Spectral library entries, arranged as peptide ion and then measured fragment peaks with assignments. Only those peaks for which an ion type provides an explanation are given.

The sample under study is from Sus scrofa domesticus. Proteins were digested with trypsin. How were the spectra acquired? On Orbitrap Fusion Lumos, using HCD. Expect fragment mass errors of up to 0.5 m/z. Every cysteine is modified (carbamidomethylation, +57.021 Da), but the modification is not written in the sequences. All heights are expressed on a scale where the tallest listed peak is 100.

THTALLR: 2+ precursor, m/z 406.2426
110.15	23	imm H
175.07	26	y1
211.07	17	a2
221.20	5	b2-H2O
239.09	69	b2
288.10	4	y2
340.10	7	b3
346.78	39	y6-H2O++
355.80	17	y6++
397.32	25	prec-H2O++
411.02	4	b4
472.27	22	y4
473.28	7	y4 iso1
555.31	11	y5-H2O
573.31	100	y5
574.33	26	y5 iso1
Reliability: very high, 99%

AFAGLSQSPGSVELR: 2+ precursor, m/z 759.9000
191.19	17	a2
219.15	21	b2
288.19	12	y2
290.17	10	b3
329.17	8	b4-H2O
347.11	39	b4
417.22	12	y3
432.23	29	a5
460.21	18	b5
529.22	11	b6-H2O
547.17	7	b6
660.28	7	y6
675.18	8	b7
744.28	8	b8-H2O
751.01	16	prec-H2O++
757.32	100	y7
762.33	10	b8
844.37	82	y8
845.39	30	y8 iso1
972.38	43	y9
973.39	19	y9 iso1
1042.45	10	y10-NH3
1059.47	96	y10
1060.42	47	y10 iso1
1172.51	12	y11
1173.43	7	y11 iso1
1229.53	21	y12
1230.47	13	y12 iso1
1300.59	13	y13
1301.48	8	y13 iso1
Reliability: very high, 99%

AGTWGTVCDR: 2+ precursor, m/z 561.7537
129.11	4	b2
159.05	27	imm W
175.14	7	y1
230.15	10	b3
388.20	8	a4
398.16	10	b4-H2O
447.36	14	y7++
450.17	14	y3
488.63	21	y8-H2O++
549.20	12	y4
550.17	4	y4 iso1
552.85	17	prec-H2O++
650.22	23	y5
651.24	7	y5 iso1
689.26	7	y6-H2O
707.24	100	y6
708.24	33	y6 iso1
893.32	26	y7
894.30	11	y7 iso1
Reliability: very high, 99%

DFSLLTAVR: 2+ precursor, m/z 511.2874
120.10	10	imm F
175.19	13	y1
235.12	96	a2
263.04	26	b2
274.23	3	y2
322.20	2	a3
332.13	27	b3-H2O
345.21	10	y3
350.08	21	b3
351.10	3	b3 iso1
445.16	17	b4-H2O
446.23	58	y4
447.21	9	y4 iso1
463.12	3	b4
502.22	3	prec-H2O++
559.30	73	y5
560.30	15	y5 iso1
672.37	38	y6
673.37	11	y6 iso1
677.25	2	b6
741.32	3	y7-H2O
759.41	100	y7
760.32	34	y7 iso1
Reliability: very high, 99%

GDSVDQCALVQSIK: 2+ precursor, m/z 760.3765
147.17	16	y1
173.08	9	b2
242.16	17	y2-H2O
260.13	42	y2
331.17	12	a4
341.09	30	b4-H2O
347.22	26	y3
359.11	12	b4
456.14	12	b5-H2O
458.23	11	y4-NH3
474.27	9	b5
475.25	42	y4
476.32	13	y4 iso1
574.33	38	y5
575.31	13	y5 iso1
602.24	6	b6
687.35	37	y6
688.32	9	y6 iso1
751.32	10	prec-H2O++
918.44	61	y8
919.39	30	y8 iso1
946.28	7	b9
1029.47	15	y9-NH3
1030.51	7	y9-NH3 iso1
1046.46	35	y9
1047.43	19	y9 iso1
1161.48	100	y10
1162.46	53	y10 iso1
1260.51	7	b12
Reliability: very high, 99%

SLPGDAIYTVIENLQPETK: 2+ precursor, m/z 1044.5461
474.27	100	y4
475.29	26	y4 iso1
585.73	16	y10++
715.32	22	y6
799.26	28	b8-H2O
944.59	88	y17++
958.49	28	y8
1071.33	35	y9
1072.44	16	y9 iso1
1271.63	36	y11
1272.46	16	y11 iso1
1434.45	29	y12
1435.55	27	y12 iso1
Reliability: very high, 99%